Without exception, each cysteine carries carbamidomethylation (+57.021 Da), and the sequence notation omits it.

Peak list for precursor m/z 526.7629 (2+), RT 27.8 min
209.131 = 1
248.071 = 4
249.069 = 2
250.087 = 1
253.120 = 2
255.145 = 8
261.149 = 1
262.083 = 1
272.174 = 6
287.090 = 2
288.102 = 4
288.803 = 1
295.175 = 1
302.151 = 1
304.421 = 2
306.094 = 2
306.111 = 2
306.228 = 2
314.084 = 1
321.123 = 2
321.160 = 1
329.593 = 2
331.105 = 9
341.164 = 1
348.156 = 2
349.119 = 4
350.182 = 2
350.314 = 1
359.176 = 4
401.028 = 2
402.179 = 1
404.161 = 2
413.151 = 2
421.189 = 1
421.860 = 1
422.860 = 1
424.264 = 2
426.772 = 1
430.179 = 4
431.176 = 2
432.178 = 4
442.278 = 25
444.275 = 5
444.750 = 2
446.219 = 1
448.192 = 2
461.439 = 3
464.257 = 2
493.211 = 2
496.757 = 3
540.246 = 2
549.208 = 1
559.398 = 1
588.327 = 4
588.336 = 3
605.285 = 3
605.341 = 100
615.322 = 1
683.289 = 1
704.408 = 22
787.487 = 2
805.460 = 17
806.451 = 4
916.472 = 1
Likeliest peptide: [+43.0058]-GM[+15.9949]TVYGLPR
How sure: 85%
Could also be: none close
Calculated monoisotopic mass: 1051.5121 Da
Bonds covered: 5 of 8
From protein: Calponin-1 (CNN1, Q7YRL2)
Protein positions: 257-265
Measured neutral mass: 1051.511 Da
Stretches of unproven order: G1-M2, G6-L7, P8-R9
Matched peaks: [(605.341, "y5"), (442.278, "y4"), (704.408, "y6"), (805.460, "y7"), (331.105, "b3-H2O"), (255.145, "y2-NH3"), (272.174, "y2"), (349.119, "b3"), (248.071, "b2"), (430.179, "b4-H2O"), (321.123, "a3"), (448.192, "b4")]

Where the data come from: Species of origin: Ovis aries. The protease here was trypsin. Source instrument: timsTOF Pro.